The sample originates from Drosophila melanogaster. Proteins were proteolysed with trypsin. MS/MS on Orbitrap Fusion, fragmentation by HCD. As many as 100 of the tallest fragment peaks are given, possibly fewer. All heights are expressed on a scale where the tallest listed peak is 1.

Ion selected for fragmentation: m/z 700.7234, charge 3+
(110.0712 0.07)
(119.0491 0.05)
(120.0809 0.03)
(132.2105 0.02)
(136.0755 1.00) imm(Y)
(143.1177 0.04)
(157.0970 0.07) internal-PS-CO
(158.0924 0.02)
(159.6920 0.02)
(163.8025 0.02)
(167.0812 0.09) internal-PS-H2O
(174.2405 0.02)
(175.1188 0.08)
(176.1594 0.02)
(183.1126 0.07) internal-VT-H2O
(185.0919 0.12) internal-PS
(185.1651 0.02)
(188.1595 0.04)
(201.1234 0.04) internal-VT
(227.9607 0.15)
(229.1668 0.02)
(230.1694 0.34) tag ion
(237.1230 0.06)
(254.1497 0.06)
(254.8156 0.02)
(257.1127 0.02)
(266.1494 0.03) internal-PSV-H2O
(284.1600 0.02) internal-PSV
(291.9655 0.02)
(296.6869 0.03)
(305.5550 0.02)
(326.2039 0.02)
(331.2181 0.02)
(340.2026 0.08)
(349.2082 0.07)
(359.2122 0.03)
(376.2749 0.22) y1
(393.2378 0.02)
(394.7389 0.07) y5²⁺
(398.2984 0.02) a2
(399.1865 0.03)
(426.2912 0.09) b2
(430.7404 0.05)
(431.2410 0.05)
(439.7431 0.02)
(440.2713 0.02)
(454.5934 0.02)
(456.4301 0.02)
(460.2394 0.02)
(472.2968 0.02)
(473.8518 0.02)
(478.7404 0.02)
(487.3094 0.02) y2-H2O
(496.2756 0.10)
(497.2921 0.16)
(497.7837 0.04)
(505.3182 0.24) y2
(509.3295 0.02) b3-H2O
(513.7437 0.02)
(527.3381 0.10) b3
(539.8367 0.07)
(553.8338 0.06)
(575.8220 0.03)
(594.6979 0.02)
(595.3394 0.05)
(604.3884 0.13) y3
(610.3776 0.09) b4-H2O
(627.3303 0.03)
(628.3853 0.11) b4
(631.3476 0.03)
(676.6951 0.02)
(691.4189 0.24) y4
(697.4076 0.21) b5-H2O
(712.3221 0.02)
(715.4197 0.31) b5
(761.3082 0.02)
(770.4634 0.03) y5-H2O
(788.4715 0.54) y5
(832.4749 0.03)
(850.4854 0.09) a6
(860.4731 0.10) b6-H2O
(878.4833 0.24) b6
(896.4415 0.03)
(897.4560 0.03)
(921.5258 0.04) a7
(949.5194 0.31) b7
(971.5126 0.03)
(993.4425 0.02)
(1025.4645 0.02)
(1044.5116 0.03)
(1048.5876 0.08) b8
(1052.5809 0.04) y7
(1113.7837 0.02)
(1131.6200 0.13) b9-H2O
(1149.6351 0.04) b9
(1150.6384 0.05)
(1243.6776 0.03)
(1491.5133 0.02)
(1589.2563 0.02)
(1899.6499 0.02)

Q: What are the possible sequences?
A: (tmt)-PVTTSYAVTYPSVEK(tmt)
Est. probability: 99%
Also possible: n/a

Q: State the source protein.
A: Uncharacterized protein CG45076 (CG45076, C0HK92), residues 17 to 31.

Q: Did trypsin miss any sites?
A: Zero.

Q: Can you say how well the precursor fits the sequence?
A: A theoretical m/z of 700.7258 puts the error at -3.4 ppm.

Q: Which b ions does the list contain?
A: b2, b3, b4, b5, b6, b7, b8 and b9.